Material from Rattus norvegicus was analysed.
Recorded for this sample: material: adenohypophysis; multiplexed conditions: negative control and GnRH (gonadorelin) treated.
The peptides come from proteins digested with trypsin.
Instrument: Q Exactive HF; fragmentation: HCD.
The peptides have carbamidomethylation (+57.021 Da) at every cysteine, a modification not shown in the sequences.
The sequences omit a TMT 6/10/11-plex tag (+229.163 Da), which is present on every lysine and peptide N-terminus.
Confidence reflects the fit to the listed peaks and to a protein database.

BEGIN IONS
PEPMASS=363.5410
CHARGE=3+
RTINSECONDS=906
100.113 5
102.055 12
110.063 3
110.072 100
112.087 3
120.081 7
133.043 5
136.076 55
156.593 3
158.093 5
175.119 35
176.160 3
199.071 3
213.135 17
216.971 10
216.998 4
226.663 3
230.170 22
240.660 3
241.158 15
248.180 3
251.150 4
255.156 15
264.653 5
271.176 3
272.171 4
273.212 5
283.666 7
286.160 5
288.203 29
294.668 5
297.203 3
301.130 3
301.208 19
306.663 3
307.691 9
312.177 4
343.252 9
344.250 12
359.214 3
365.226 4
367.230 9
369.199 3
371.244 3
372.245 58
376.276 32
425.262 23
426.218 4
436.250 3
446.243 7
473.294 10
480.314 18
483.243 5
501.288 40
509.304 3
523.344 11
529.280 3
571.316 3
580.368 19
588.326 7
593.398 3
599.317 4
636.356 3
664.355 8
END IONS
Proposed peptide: AAEYHLR [very strong, 99%]
Mods: only the fixed ones
Chemical formula: C46[13C]4H78N13[15N]O13
Error: +3.2 ppm
Share of listed intensity explained: 64%
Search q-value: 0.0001
Neutral mass: 1087.601 Da
Explained peaks: y1 at 175.119, y2 at 288.203, y3 at 425.262, y3²⁺ at 213.135, y4 at 588.326, y4²⁺ at 294.668, b1 at 301.208, b2 at 372.245, b3 at 501.288, b4 at 664.355, y1-NH3 at 158.093, y2-NH3 at 271.176, a1 at 273.212, a2 at 344.250, a3 at 473.294, a4 at 636.356, internal HL at 251.150, internal YH at 301.130, immonium E at 102.055, immonium H at 110.072, immonium R-NH3 at 112.087, immonium Y at 136.076, cleaved tag at 230.170